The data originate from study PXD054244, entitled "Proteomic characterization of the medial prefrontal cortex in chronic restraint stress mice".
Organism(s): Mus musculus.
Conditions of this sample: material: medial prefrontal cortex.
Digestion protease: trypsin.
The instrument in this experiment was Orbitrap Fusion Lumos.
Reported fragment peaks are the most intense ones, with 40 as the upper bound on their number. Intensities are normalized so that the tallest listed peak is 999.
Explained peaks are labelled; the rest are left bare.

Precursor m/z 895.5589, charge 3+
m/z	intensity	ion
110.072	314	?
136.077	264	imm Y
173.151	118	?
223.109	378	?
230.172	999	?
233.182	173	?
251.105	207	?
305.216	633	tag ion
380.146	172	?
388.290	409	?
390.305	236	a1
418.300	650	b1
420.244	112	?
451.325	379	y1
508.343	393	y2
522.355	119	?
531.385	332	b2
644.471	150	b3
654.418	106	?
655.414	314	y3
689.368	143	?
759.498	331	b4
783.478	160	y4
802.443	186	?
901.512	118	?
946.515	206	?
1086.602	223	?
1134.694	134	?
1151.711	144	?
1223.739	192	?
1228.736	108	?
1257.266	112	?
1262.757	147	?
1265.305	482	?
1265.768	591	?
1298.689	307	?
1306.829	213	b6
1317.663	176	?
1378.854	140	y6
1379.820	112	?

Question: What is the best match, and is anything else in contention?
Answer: {"(tmtpro)-LILDK(tmtpro)DK(tmtpro)YQFGK(tmtpro)": "firm, 99%"}

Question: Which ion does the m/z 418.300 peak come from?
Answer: Peak at m/z 418.300, assigned b1: the first residue (L), charge 1+.

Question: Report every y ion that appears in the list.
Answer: y1, y2, y3, y4 and y6.

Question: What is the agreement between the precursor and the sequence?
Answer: The error is +4.8 ppm relative to the theoretical m/z of 895.5546.

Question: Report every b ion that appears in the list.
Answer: b1, b2, b3, b4 and b6.